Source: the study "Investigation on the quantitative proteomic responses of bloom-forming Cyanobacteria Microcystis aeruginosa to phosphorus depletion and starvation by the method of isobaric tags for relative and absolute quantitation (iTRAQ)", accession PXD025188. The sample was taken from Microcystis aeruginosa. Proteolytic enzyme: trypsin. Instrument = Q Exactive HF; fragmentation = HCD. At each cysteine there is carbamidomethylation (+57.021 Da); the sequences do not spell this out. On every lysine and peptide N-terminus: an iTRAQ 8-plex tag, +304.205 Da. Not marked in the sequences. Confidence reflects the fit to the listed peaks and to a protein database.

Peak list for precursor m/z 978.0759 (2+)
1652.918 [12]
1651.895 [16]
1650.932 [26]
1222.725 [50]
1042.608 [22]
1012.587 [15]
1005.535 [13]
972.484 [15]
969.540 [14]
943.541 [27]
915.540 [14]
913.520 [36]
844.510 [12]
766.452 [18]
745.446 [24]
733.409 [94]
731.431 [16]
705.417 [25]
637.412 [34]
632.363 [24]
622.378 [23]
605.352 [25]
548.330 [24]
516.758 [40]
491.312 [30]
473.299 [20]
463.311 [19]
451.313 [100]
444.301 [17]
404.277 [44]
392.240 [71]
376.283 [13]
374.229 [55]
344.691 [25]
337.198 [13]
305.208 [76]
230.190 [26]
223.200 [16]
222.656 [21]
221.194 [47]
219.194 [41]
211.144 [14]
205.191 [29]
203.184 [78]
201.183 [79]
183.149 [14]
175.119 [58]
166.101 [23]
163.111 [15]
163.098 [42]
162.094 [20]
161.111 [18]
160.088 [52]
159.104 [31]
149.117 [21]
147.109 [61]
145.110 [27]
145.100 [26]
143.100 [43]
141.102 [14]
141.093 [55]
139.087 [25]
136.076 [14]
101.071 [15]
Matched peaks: immonium Q at 101.071; whole tag at 305.208; b1 at 392.240; y1 at 451.313; a2 at 463.311; b2-H2O at 473.299; b2 at 491.312; b3 at 548.330; b4 at 605.352; y3 at 637.412; a5 at 705.417; b5 at 733.409; y4 at 766.452; y5 at 913.520; b7 at 943.541; y6 at 1012.587; b8 at 1042.608; y8 at 1222.725
Hits:
* SVGGQPIVFESVK, 99%
PTMs: only the fixed ones | Formula: C75[13C]14H147N21[15N]2O25 | Monoisotopic mass: 1954.1349 Da | Error: +1.2 ppm | Explained intensity: 35% | Cleavages seen: 10 of 12 | Measured neutral mass: 1954.137 Da